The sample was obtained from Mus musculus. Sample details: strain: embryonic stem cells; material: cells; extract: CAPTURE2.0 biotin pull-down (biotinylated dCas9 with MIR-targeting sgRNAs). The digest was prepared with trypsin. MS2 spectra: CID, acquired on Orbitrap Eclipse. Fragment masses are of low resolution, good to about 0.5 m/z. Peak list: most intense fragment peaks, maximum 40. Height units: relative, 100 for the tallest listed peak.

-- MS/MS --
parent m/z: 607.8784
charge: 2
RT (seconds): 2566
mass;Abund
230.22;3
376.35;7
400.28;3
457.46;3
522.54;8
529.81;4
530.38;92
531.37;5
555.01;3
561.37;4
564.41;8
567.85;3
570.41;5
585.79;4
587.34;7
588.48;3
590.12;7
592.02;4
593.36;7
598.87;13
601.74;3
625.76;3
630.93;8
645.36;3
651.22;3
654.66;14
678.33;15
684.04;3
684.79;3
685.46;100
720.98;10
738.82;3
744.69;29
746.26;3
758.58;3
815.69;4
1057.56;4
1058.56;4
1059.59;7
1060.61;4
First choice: [+229.1629]-GLGLDPGK[+229.1629]
Estimated confidence: almost certain, 99%
Other possibilities: nothing close
Molecular formula: C49[13C]8H97N11[15N]2O15
Intensity explained: 56%
Backbone bonds with an ion: 5 of 7
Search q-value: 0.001
Protein match: DNA mismatch repair protein Msh2 (Msh2, P43247)
Location: 502-509
Taxon: Mus musculus
Order taken from the database: G1-L2, P6-G7
Peak identities: 376.35 (y_1), 530.38 (y_3), 645.36 (y_4), 758.58 (y_5), 400.28 (b_2), 457.46 (b_3), 570.41 (b_4), 685.46 (b_5), 598.87 (p-H2O^2+), 531.37 (y_3 isotope)